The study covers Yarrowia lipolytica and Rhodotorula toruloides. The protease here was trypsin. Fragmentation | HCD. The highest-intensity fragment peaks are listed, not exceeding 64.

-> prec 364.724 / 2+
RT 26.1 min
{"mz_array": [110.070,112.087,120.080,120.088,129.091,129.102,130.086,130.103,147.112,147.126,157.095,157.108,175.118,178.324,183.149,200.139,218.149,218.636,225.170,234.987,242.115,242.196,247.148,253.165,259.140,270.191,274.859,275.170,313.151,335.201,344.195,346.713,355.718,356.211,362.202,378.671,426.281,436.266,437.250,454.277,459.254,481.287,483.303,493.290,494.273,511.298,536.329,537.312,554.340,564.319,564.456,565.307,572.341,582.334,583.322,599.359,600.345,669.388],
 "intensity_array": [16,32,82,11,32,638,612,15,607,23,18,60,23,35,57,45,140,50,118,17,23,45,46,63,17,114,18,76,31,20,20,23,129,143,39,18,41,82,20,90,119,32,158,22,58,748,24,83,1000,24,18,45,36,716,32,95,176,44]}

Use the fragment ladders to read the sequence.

The precursor m/z of 364.724 at charge 2+ translates to a neutral mass of 727.433 Da.

y ions in order from the C-terminus, measured from water plus a proton (19.018):
y1 147.112: +128.094 = K
y2 218.149: +71.037 = A
y3 275.170: +57.021 = G
y4 362.202: +87.032 = S
y5 459.254: +97.052 = P
y6 572.341: +113.087 = L/I
MH+ exceeds the last y ion by 156.10, corresponding to R

b series, N-terminal end first, starting from the mass of a proton (1.007):
b2 270.191: +269.184 = possibly L/I + R
b4 454.277: +184.086 = possibly P + S
b5 511.298: +57.021 = G
b6 582.334: +71.036 = A
The last b ion falls 128.10 short of MH+ minus water, which corresponds to K

Matched peptide: RLPSGAK. Calculated mass: 727.434 Da. The mass differences alone cannot distinguish L from I.

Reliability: firm
Assignments:
- 112.087: R-NH3 immonium
- 129.102: y(1)-H2O
- 130.086: y(1)-NH3
- 147.112: y(1)
- 200.139: y(2)-H2O
- 218.149: y(2)
- 218.636: b(4)-H2O(2+)
- 242.196: a(2)
- 247.148: b(5)-H2O(2+)
- 253.165: b(2)-NH3
- 270.191: b(2)
- 275.170: y(3)
- 313.151: int(PSGA)
- 344.195: y(4)-H2O
- 355.718: p-H2O(2+)
- 356.211: p-NH3(2+)
- 362.202: y(4)
- 426.281: a(4)
- 436.266: b(4)-H2O
- 437.250: b(4)-NH3
- 454.277: b(4)
- 459.254: y(5)
- 483.303: a(5)
- 493.290: b(5)-H2O
- 494.273: b(5)-NH3
- 511.298: b(5)
- 554.340: a(6)
- 564.319: b(6)-H2O
- 565.307: b(6)-NH3
- 572.341: y(6)
- 582.334: b(6)